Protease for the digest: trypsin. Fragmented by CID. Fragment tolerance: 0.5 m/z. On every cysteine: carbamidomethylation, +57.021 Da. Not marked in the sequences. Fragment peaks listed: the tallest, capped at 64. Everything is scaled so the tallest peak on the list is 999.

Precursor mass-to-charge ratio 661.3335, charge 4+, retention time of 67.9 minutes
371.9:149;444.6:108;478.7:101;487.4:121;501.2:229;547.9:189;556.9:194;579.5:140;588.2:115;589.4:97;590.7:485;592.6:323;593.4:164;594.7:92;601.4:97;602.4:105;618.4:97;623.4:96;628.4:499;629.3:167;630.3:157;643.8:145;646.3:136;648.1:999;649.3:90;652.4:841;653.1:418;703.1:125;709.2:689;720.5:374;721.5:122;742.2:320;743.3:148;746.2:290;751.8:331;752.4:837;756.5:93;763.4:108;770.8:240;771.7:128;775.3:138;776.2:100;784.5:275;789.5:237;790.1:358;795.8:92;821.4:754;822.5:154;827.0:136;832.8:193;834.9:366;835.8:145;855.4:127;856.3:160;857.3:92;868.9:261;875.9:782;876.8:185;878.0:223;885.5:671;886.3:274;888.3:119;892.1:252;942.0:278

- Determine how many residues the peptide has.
  Its length is 21 residues.

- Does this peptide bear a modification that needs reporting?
  No, there is none to report.

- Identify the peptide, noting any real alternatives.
  KQFLEELLTTQCDRFSQEEIK [99%]

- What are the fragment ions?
  602.4 b10 2+, 646.3 y5 or b5, 709.2 b17 3+, 720.5 y11 2+, 770.8 y12 2+, 775.3 b6, 821.4 y13 2+, 878.0 y14 2+

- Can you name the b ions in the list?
  b6, b10 and b17.

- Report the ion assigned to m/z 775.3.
  m/z 775.3 is labelled b6, which refers to the first 6 residues (KQFLEE), charge 1+.

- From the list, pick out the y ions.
  y11, y12, y13 and y14.

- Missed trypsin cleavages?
  No cut occurred after K1 and R14, so the count is 2.